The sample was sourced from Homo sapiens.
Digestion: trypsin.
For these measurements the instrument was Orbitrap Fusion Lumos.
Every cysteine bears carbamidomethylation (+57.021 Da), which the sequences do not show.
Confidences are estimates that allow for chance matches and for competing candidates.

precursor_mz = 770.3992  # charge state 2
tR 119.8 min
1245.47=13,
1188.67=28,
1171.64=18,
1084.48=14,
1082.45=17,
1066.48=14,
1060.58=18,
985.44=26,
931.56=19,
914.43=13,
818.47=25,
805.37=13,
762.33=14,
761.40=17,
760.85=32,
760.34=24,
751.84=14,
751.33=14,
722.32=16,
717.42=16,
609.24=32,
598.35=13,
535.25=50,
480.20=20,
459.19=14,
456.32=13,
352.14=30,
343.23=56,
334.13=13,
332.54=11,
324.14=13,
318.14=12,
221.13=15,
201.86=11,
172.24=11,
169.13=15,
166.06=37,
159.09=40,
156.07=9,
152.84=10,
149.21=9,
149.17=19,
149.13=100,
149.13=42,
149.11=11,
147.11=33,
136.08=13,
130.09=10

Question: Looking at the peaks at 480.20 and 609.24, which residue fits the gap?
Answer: A residue mass of 129.04, that of glutamate (E), matches the observed gap of 129.04.

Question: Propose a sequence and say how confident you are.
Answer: [Formyl]-HWQEITFNLPVK (probable, 90%)

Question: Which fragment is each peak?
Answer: 147.11 y1 | 343.23 y3 | 456.32 y4 | 717.42 y6 | 818.47 y7 | 931.56 y8 | 166.06 b1 | 352.14 b2 | 480.20 b3 | 609.24 b4 | 722.32 b5 | 1084.48 b8 | 130.09 y1-NH3 | 1171.64 y10-NH3 | 334.13 b2-H2O | 805.37 b6-H2O | 1066.48 b8-H2O | 324.14 a2 | 761.40 precursor-H2O^2 | 159.09 imm W

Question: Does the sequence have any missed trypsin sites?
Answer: Count: 0.

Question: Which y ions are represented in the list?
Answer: y1, y3, y4, y6, y7 and y8.

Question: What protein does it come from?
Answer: Dolichyl pyrophosphate Man9GlcNAc2 alpha-1,3-glucosyltransferase (ALG6, Q9Y672), residues 43 to 54.